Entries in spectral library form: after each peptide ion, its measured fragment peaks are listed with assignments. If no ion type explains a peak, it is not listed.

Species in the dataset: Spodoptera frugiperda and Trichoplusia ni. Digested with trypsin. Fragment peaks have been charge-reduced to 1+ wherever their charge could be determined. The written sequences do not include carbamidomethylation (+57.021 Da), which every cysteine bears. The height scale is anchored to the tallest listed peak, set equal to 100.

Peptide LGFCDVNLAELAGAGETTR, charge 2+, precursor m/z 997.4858
1. [120.081, 57%] = imm(F)
2. [133.043, 15%] = imm(C(cam))
3. [158.093, 2%] = y1-NH3
4. [171.113, 5%] = b2
5. [175.119, 19%] = y1
6. [177.102, 4%] = internal GF-CO
7. [200.139, 3%] = internal NL-CO
8. [205.097, 3%] = internal GF
9. [215.102, 3%] = internal DV
10. [228.134, 6%] = internal NL
11. [276.065, 21%] = internal CD
12. [276.167, 5%] = y2
13. [299.171, 3%] = internal NLA
14. [308.106, 5%] = internal FC
15. [318.181, 8%] = b3
16. [327.203, 3%] = internal VNL
17. [365.128, 9%] = internal GFC
18. [375.133, 10%] = internal CDV
19. [377.215, 14%] = y3
20. [423.134, 14%] = internal FCD
21. [428.215, 2%] = internal NLAE
22. [442.230, 2%] = internal DVNL
23. [450.217, 3%] = a4
24. [478.214, 5%] = b4
25. [480.155, 10%] = internal GFCD
26. [489.174, 4%] = internal CDVN
27. [506.258, 2%] = y4
28. [563.280, 17%] = y5
29. [575.225, 6%] = b5-H2O
30. [593.237, 13%] = b5
31. [634.316, 9%] = y6
32. [691.335, 48%] = y7
33. [762.374, 47%] = y8
34. [789.321, 8%] = b7-NH3
35. [806.346, 5%] = b7
36. [875.458, 42%] = y9
37. [919.429, 4%] = b8
38. [986.490, 8%] = y10-H2O
39. [1004.500, 49%] = y10
40. [1057.534, 4%] = y11-H2O
41. [1075.537, 100%] = y11
42. [1188.623, 41%] = y12
43. [1284.651, 2%] = y13-H2O
44. [1285.635, 6%] = b12-H2O
45. [1302.665, 80%] = y13
46. [1401.730, 22%] = y14
47. [1516.760, 19%] = y15
48. [1676.800, 3%] = y16
Posterior probability: 99%

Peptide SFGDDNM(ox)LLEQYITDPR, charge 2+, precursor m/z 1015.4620
1. [112.087, 1%] = imm(R-NH3)
2. [120.081, 6%] = imm(F)
3. [136.076, 3%] = imm(Y)
4. [158.092, 1%] = y1-NH3
5. [175.119, 9%] = y1
6. [207.113, 7%] = a2
7. [230.078, 2%] = internal DN
8. [235.106, 2%] = b2
9. [254.162, 2%] = y2-H2O
10. [255.145, 3%] = y2-NH3
11. [262.086, 1%] = internal NM(ox)
12. [272.172, 100%] = y2
13. [292.129, 1%] = b3
14. [488.250, 2%] = y4
15. [601.333, 2%] = y5
16. [619.202, 1%] = b6-NH3
17. [764.394, 3%] = y6
18. [766.240, 2%] = b7-NH3
19. [892.455, 4%] = y7
20. [1021.494, 7%] = y8
21. [1134.583, 6%] = y9
22. [1247.663, 4%] = y10
Posterior probability: 99%

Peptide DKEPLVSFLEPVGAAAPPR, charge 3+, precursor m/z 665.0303
1. [120.081, 94%] = imm(F)
2. [129.066, 4%] = internal GA
3. [141.102, 5%] = internal AP-CO
4. [158.092, 5%] = y1-NH3
5. [169.097, 5%] = internal AP
6. [169.133, 45%] = internal PV-CO
7. [175.119, 38%] = y1
8. [183.149, 15%] = internal PL-CO
9. [185.164, 9%] = internal LV-CO
10. [187.108, 8%] = internal VS
11. [197.128, 21%] = internal PV
12. [200.103, 5%] = internal GAA
13. [207.112, 7%] = internal SF-CO
14. [211.143, 16%] = internal PL
15. [213.160, 4%] = internal LV
16. [215.139, 12%] = internal LE-CO
17. [226.119, 5%] = b2-H2O
18. [227.102, 7%] = b2-NH3
19. [228.135, 8%] = internal VGA
20. [235.107, 12%] = internal SF
21. [243.133, 10%] = internal LE
22. [244.131, 6%] = b2
23. [254.147, 14%] = internal PVG
24. [272.172, 9%] = y2
25. [310.213, 7%] = internal PLV
26. [325.188, 7%] = internal PVGA
27. [340.188, 7%] = internal EPL
28. [348.193, 4%] = internal SFL
29. [352.198, 24%] = y3-NH3
30. [369.224, 33%] = y3
31. [373.171, 10%] = b3
32. [376.200, 6%] = b7-H2O 2+
33. [440.261, 27%] = y4
34. [511.298, 31%] = y5
35. [582.336, 10%] = y6
36. [639.357, 96%] = y7
37. [682.376, 18%] = b6
38. [738.425, 18%] = y8
39. [751.391, 9%] = b7-H2O
40. [769.411, 5%] = b7
41. [835.478, 100%] = y9
42. [888.483, 8%] = a8
43. [916.480, 18%] = b8
44. [964.516, 7%] = y10
45. [1130.612, 5%] = a10
46. [1158.603, 8%] = b10
Posterior probability: 99%

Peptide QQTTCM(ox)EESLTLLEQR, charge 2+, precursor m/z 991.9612
1. [112.087, 4%] = imm(R-NH3)
2. [133.043, 26%] = imm(C(cam))
3. [158.092, 9%] = y1-NH3
4. [175.119, 54%] = y1
5. [229.130, 4%] = a2
6. [239.114, 43%] = b2-H2O
7. [240.098, 59%] = b2-NH3
8. [244.073, 6%] = internal TC-H2O
9. [257.125, 39%] = b2
10. [262.086, 8%] = internal TC
11. [277.086, 13%] = internal M(ox)E
12. [286.151, 12%] = y2-NH3
13. [303.177, 100%] = y2
14. [308.073, 12%] = internal CM(ox)
15. [340.162, 17%] = b3-H2O
16. [341.144, 23%] = b3-NH3
17. [358.171, 13%] = b3
18. [414.207, 8%] = y3-H2O
19. [415.194, 7%] = y3-NH3
20. [432.220, 69%] = y3
21. [437.116, 14%] = internal CM(ox)E
22. [441.213, 12%] = b4-H2O
23. [442.194, 17%] = b4-NH3
24. [545.304, 71%] = y4
25. [602.224, 3%] = b5-NH3
26. [658.388, 51%] = y5
27. [759.435, 73%] = y6
28. [872.522, 38%] = y7
29. [959.553, 90%] = y8
30. [1088.595, 69%] = y9
31. [1199.630, 17%] = y10-H2O
32. [1217.637, 71%] = y10
33. [1300.675, 54%] = y11-CH4SO
34. [1346.669, 5%] = y11-H2O
35. [1364.671, 12%] = y11
36. [1460.702, 51%] = y12-CH4SO
37. [1524.701, 15%] = y12
38. [1561.753, 39%] = y13-CH4SO
39. [1625.755, 14%] = y13
40. [1662.800, 48%] = y14-CH4SO
41. [1726.807, 15%] = y14
Posterior probability: 99%

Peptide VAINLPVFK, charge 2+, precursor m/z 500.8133
1. [120.081, 23%] = imm(F)
2. [129.102, 17%] = y1-H2O
3. [130.086, 12%] = y1-NH3
4. [143.118, 56%] = a2
5. [147.113, 17%] = y1
6. [157.134, 25%] = internal AI-CO
7. [169.133, 13%] = internal PV-CO
8. [171.113, 46%] = b2
9. [183.149, 4%] = internal LP-CO
10. [185.128, 8%] = internal AI
11. [197.128, 24%] = internal PV
12. [200.139, 10%] = internal IN-CO
13. [211.144, 4%] = internal LP
14. [228.134, 31%] = internal IN
15. [276.171, 8%] = y2-H2O
16. [284.197, 2%] = b3
17. [294.182, 52%] = y2
18. [299.171, 17%] = internal AIN
19. [310.213, 4%] = internal LPV
20. [325.187, 9%] = internal NLP
21. [341.218, 5%] = internal INL
22. [344.197, 16%] = internal PVF
23. [393.249, 6%] = y3
24. [398.240, 2%] = b4
25. [412.255, 3%] = internal AINL
26. [424.255, 4%] = internal NLPV
27. [457.284, 2%] = internal LPVF
28. [472.293, 4%] = y4-H2O
29. [490.303, 100%] = y4
30. [603.387, 20%] = y5
31. [700.402, 10%] = y6-NH3
32. [717.429, 38%] = y6
33. [830.512, 21%] = y7
34. [901.550, 15%] = y8
Posterior probability: 99%